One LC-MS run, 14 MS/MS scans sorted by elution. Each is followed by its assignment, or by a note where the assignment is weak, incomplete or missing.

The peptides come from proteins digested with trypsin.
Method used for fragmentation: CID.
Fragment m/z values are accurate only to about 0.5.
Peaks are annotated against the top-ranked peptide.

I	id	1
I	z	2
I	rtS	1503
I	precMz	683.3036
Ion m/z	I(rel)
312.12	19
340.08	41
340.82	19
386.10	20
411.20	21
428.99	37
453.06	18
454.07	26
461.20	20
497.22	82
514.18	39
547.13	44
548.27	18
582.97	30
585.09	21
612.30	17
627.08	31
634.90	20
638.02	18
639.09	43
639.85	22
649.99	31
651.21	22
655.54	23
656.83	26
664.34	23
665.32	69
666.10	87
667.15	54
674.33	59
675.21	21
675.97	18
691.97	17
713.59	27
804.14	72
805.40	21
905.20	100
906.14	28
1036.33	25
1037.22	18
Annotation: {"547.13": "y4+", "675.21": "y5+ +Q", "804.14": "y6+ +E", "905.20": "y7+ +T", "453.06": "y7++", "1036.33": "y8+ +M", "627.08": "y10++ +SE", "461.20": "b4+", "312.12": "b3-H2O+", "674.33": "precursor-H2O++", "548.27": "y4+ iso1", "906.14": "y7+ iso1", "1037.22": "y8+ iso1"}
Call: LSEMTEQDQQ(+0.98)R
Assignment confidence: 50%
Runners-up: LSEMTEQDQ(+0.98)QR (45%)
The site of the modification is ambiguous.

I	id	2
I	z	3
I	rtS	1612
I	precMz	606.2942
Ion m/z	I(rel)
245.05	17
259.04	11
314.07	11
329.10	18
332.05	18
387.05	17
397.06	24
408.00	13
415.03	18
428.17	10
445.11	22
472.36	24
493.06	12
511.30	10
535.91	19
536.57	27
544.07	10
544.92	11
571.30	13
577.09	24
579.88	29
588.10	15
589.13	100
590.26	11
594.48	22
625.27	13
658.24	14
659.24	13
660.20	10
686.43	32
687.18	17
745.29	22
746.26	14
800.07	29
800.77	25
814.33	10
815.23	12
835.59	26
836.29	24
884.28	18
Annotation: {"445.11": "y4+", "544.07": "y5+ +V", "658.24": "y6+ +N", "745.29": "y7+ +S", "815.23": "b7+", "536.57": "b9++ +EQ", "687.18": "b12++ +SNV", "314.07": "y3-NH3+", "571.30": "b10-H2O++", "329.10": "a3+", "428.17": "y4-NH3+ or y8-H2O++"}
Call: RQ(+0.98)AEEAEEQSNVNLAK
Assignment confidence: 35%
Runners-up: RQAEEAEEQSN(+0.98)VNLAK (25%); RQAEEAEEQ(+0.98)SNVNLAK (20%); RQAEEAEEQSNVN(+0.98)LAK (5%)
The site of the modification is ambiguous.

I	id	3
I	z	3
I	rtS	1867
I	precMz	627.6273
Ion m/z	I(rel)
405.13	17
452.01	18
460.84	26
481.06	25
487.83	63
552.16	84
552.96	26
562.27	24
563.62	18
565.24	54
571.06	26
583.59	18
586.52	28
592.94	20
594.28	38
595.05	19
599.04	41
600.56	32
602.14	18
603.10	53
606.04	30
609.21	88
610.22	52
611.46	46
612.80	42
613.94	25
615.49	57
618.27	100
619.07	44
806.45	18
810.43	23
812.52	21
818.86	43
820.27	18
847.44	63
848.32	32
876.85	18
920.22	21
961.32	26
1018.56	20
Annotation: {"806.45": "y8+", "920.22": "y9+ +N", "460.84": "y9++", "876.85": "y16++", "961.32": "b8+", "481.06": "b8++", "810.43": "b15++", "586.52": "b10-H2O++"}
Call: KQEEFDIANNGSSQAN(+0.98)K
Assignment confidence: 50%
Runners-up: KQEEFDIANN(+0.98)GSSQANK (25%); KQEEFDIANNGSSQ(+0.98)ANK (15%)
The site of the modification is ambiguous.

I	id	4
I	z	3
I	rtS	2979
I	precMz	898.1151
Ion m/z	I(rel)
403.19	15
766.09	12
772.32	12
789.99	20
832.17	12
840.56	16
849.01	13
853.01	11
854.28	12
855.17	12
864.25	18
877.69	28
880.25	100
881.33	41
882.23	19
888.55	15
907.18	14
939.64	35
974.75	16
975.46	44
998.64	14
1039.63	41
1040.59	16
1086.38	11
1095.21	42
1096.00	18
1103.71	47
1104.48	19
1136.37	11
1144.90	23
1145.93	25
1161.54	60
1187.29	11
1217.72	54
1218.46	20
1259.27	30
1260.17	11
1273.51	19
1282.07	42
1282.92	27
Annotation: {"403.19": "y3+ +LDR", "880.25": "y7+", "789.99": "y13++", "854.28": "y14++ +E", "939.64": "y16++ +AV", "975.46": "y17++ +A", "1039.63": "y18++ +E", "1103.71": "y19++ +Q", "1161.54": "y20++ +D", "1217.72": "y21++ +I", "1282.07": "y22++ +E", "849.01": "b15++", "1144.90": "b20++", "1259.27": "b22++ +LD", "881.33": "y7+ iso1"}
Call: KEIDQEAAVEVSQLRDPQHDLDR with an M+1 precursor
Assignment confidence: 90%
Runners-up: none close
Residues the ladder does not order: A8-V9, V11-R15, P17-D20, L21-D22

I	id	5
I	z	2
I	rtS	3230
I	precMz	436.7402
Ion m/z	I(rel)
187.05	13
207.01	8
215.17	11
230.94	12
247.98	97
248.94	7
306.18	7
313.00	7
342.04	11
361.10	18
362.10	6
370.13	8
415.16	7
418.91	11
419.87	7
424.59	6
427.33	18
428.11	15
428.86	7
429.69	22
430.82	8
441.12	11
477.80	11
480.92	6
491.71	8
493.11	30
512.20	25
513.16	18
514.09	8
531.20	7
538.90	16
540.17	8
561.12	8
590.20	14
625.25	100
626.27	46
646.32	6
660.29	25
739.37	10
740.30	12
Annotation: {"247.98": "y2+ +ND", "361.10": "y3+ +I", "531.20": "y5+ +VA", "342.04": "b3+ +VEI", "441.12": "b4+ +V", "512.20": "b5+ +A", "625.25": "b6+ +I", "739.37": "b7+ +N", "230.94": "y2-NH3+", "415.16": "y4-NH3+", "362.10": "y3+ iso1", "626.27": "b6+ iso1"}
Call: VEIVAIND
Assignment confidence: 99%
Runners-up: none close
Error: +0.9 ppm
Residues the ladder does not order: V1-I3

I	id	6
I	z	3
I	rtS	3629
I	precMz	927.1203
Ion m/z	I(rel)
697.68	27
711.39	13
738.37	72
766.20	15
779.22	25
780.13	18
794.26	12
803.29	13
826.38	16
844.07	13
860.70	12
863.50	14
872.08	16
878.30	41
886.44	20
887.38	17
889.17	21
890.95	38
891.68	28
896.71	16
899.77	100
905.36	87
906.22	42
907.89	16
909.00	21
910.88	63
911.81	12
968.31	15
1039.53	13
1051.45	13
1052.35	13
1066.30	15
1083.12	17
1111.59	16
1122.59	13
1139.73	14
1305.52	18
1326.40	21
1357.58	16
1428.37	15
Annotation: {"711.39": "y14++", "1039.53": "y19++", "1083.12": "y20++ +S", "1139.73": "y21++ +I", "803.29": "y22+++ +E", "1357.58": "b11+", "878.30": "b24+++"}
Call: ELEEISERLEEAGGATSAQIEM(+15.99)NKK with an M+1 precursor
Assignment confidence: 40%
Runners-up: none close

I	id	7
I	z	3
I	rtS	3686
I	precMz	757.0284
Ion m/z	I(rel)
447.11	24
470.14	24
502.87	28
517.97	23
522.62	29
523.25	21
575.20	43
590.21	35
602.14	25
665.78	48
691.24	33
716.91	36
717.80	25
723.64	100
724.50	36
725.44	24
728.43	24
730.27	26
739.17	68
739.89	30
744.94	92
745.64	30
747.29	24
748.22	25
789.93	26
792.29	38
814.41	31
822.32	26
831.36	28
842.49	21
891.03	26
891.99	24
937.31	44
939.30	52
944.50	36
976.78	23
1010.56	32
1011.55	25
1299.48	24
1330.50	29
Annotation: {"590.21": "y6+", "691.24": "y7+ +T", "792.29": "y8+ +T", "939.30": "y9+ +F", "470.14": "y9++", "523.25": "b10++", "1330.50": "b13+ +TAI", "665.78": "b13++", "739.17": "b14++ +F", "789.93": "b15++ +T", "730.27": "b14-H2O++", "831.36": "b16-H2O++"}
Call: IVNDNPYGN(+0.98)GTAIFTTN(+0.98)GATAR
Assignment confidence: 35%
Runners-up: IVN(+0.98)DNPYGNGTAIFTTN(+0.98)GATAR (10%); IVNDN(+0.98)PYGNGTAIFTTN(+0.98)GATAR (10%)
The site of the modification is ambiguous.

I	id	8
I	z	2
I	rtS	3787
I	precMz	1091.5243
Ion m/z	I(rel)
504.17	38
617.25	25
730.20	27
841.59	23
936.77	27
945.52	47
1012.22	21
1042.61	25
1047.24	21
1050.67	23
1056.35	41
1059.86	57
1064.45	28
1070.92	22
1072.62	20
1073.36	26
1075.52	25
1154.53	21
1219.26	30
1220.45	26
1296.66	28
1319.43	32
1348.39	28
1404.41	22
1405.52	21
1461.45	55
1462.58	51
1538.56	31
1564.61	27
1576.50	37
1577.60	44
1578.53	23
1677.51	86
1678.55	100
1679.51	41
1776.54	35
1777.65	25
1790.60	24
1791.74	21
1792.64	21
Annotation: {"617.25": "y5+", "730.20": "y6+ +L", "1219.26": "y10+", "1348.39": "y11+ +Q(+0.98)", "1576.50": "y14+ +NGG", "1677.51": "y15+ +T", "1790.60": "y16+ +I", "945.52": "y17++ +V", "1564.61": "b14+", "1776.54": "b16+ +IV", "504.17": "b4+ or y4+", "1220.45": "y10+ iso1", "1577.60": "y14+ iso1", "1678.55": "y15+ iso1", "1777.65": "b16+ iso1", "1791.74": "y16+ iso1"}
Call: YQVITNGGQ(+0.98)C(+57.02)EAELIVEEK with an M+1 precursor
Assignment confidence: 90%
Runners-up: none close
Residues the ladder does not order: Y1-Q2, N6-G8, C10-E13, I15-V16, E17-K19

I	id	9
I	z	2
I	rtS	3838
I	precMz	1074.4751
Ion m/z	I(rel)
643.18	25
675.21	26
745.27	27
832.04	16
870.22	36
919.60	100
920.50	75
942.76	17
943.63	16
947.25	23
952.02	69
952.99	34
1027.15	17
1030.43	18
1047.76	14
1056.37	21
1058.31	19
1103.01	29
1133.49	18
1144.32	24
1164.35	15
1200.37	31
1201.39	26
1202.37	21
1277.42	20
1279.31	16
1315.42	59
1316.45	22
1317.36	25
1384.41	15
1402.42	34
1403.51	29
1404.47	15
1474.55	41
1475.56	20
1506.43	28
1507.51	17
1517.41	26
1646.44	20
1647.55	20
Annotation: {"870.22": "y7+", "1200.37": "y10+ +GC(+57.02)I", "1315.42": "y11+ +N(+0.98)", "1402.42": "y12+ +S", "1517.41": "y13+ +D", "1646.44": "y14+ +E", "952.02": "y17++ +AGQ", "745.27": "b7+", "832.04": "b8+ +S", "947.25": "b9+ +N(+0.98)", "1164.35": "b11+ +GC(+57.02)", "1277.42": "b12+ +I", "1384.41": "y12-H2O+", "942.76": "y17-H2O++", "1201.39": "y10+ iso1", "1316.45": "y11+ iso1", "1403.51": "y12+ iso1", "1647.55": "y14+ iso1"}
Call: LMAGQEDSN(+0.98)GC(+57.02)INYEAFVK with an M+1 precursor
Assignment confidence: 70%
Runners-up: none close

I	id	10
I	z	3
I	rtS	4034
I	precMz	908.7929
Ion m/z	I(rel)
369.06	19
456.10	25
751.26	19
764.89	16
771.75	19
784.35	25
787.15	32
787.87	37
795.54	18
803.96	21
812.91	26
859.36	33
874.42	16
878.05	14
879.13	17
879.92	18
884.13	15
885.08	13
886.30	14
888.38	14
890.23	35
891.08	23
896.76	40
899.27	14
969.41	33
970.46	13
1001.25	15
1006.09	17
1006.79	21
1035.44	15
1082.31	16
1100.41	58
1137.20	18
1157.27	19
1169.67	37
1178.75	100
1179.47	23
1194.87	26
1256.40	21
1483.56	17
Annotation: {"369.06": "y3+ +PPR", "456.10": "y4+ +S", "784.35": "y7+ +SLQ", "969.41": "y9+ +GQ", "812.91": "y16++", "1001.25": "b10+", "1100.41": "b11+ +V", "1178.75": "b24++", "1179.47": "y11-H2O+", "803.96": "y16-H2O++", "1169.67": "b24-H2O++", "970.46": "y9+ iso1"}
Call: VASSSQELAQVGPAAMLN(+0.98)GQSLQSPPR
Assignment confidence: 40%
Runners-up: VASSSQELAQVGPAAMLNGQ(+0.98)SLQSPPR (20%); VASSSQELAQVGPAAMLNGQSLQ(+0.98)SPPR (15%)
The site of the modification is ambiguous.

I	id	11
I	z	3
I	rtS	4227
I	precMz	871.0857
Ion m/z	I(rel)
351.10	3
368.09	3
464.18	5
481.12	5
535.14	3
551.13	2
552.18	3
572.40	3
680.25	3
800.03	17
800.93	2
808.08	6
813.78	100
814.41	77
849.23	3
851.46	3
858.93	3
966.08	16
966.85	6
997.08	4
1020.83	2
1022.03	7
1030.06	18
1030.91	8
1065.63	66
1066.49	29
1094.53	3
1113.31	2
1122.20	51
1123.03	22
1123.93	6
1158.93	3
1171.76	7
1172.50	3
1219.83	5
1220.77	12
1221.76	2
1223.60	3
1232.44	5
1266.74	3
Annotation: {"572.40": "y10++", "966.08": "y16++", "1030.06": "y17++ +Q", "1065.63": "y18++ +A", "1122.20": "y19++ +I", "1171.76": "y20++ +V", "368.09": "b4+", "481.12": "b5+ +I", "552.18": "b6+ +A", "680.25": "b7+ +Q", "1223.60": "b11+", "351.10": "b4-NH3+", "464.18": "b5-NH3+", "813.78": "b15++ or y21+++"}
Call: GNPVIAQWEEVEDASEEAPLRDR with an M+1 precursor
Assignment confidence: 90%
Runners-up: none close
Residues the ladder does not order: G1-P3, W8-V11, E12-D13, A14-R23

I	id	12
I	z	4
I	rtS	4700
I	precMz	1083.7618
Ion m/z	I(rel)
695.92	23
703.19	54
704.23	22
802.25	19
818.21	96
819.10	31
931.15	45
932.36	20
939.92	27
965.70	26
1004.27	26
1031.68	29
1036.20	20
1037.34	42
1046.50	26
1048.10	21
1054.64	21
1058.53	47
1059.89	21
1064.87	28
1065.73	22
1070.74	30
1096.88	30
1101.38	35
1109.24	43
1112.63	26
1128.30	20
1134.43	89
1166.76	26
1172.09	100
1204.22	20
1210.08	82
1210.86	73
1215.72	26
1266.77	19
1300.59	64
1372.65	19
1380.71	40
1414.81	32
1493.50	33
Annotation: {"818.21": "y8+", "931.15": "y9+ +L", "1101.38": "y11+ +GL", "1070.74": "y20++", "802.25": "b7+", "1300.59": "b11+", "1096.88": "b20++", "1493.50": "b27++", "1134.43": "b31+++", "1172.09": "b32+++ +L", "703.19": "y7+ or b6+", "1210.08": "y34+++ or b33+++", "819.10": "y8+ iso1"}
Call: MDDKNVVPIC(+57.02)QPSAGVHIVMPGYYSPENMGLLDPATSDGR with an M+1 precursor
Assignment confidence: 75%
Runners-up: MDDKN(+0.98)VVPIC(+57.02)QPSAGVHIVMPGYYSPENMGLLDPATSDGR (5%)

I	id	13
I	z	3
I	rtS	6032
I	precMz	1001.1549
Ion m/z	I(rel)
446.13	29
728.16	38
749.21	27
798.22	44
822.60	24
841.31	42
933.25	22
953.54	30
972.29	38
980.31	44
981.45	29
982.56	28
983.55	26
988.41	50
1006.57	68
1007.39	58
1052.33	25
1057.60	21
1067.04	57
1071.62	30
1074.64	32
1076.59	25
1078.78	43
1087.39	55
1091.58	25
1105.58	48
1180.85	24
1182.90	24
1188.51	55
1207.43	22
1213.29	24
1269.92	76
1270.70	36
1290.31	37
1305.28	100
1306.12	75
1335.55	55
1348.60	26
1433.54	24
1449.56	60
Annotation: {"728.16": "y6+", "841.31": "y7+ +L", "1087.39": "y9+ +VF", "1335.55": "y11+ +FT", "1449.56": "y12+ +N", "1071.62": "y19++", "988.41": "y8+ or b8+", "1188.51": "y10+ or b10+"}
Call: EEIDEMIKEAPGPINFTVFLTM(+15.99)FGEK
Assignment confidence: 85%
Runners-up: none close
Error: -2.4 ppm
Residues the ladder does not order: E1-I7, K8-I14, F16-T17, V18-F19, T21-K26

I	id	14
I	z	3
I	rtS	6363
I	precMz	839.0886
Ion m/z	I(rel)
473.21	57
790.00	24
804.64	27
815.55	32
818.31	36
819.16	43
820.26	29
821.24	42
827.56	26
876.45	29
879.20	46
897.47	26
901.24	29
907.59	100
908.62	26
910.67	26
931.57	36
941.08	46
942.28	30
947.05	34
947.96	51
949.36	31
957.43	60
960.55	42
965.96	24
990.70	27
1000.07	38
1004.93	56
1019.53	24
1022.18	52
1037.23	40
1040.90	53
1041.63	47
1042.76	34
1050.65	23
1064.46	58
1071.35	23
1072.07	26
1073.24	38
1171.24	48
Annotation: {"473.21": "y4+", "818.31": "y7+ +ECL", "931.57": "y8+ +L", "804.64": "y14++", "897.47": "y16++ +SV", "941.08": "y17++ +S", "990.70": "y18++ +V", "1022.18": "b19++", "1050.65": "b20++ +G", "1171.24": "b22++ +QI", "1019.53": "b10-H2O+", "1041.63": "b20-H2O++"}
Call: AYTISVSSVEDTMSLLECLGQIR
Assignment confidence: 90%
Runners-up: none close
Error: +3.7 ppm
Residues the ladder does not order: A1-S5, S8-V9, E10-L15, E17-L19, Q21-I22